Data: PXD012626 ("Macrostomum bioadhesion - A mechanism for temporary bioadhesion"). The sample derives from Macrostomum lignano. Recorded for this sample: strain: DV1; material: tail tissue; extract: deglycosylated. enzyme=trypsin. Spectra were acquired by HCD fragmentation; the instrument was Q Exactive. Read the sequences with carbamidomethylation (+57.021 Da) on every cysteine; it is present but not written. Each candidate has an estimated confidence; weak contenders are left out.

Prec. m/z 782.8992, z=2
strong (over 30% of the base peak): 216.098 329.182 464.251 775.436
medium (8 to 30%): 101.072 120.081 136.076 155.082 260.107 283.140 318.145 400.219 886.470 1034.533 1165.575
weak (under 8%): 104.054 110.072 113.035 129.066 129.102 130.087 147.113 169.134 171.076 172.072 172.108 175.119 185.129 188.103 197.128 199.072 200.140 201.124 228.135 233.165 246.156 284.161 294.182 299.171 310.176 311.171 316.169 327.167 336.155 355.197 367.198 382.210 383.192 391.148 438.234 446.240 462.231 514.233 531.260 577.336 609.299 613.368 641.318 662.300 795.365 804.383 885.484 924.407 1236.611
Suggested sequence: TNLAMMQPTLPGYK, 99%
PTMs: none | Formula: C69H113N17O20S2 | Error: +3.1 ppm | Backbone bonds with an ion: 11 of 13 | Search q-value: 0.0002 | Measured neutral mass: 1563.784 Da
Peak identities:
- immonium Q, 101.072
- immonium M, 104.054
- y1-H2O, 129.102
- y1-NH3, 130.087
- immonium Y, 136.076
- y1, 147.113
- PG internal, 155.082
- LA internal, 185.129
- a2, 188.103
- b2-NH3, 199.072
- NL-CO internal, 200.140
- b2, 216.098
- NL internal, 228.135
- MQ internal, 260.107
- NLA internal, 299.171
- y2, 310.176
- b3-H2O, 311.171
- LAM internal, 316.169
- PGY internal, 318.145
- QPT internal, 327.167
- b3, 329.182
- y3, 367.198
- b4-H2O, 382.210
- b4-NH3, 383.192
- MMQ internal, 391.148
- b4, 400.219
- y4-H2O, 446.240
- y4, 464.251
- b5-NH3, 514.233
- b5, 531.260
- y5, 577.336
- b6, 662.300
- y7, 775.436
- y8-H2O, 885.484
- y8-NH3, 886.470
- y9, 1034.533
- y10, 1165.575
- y11, 1236.611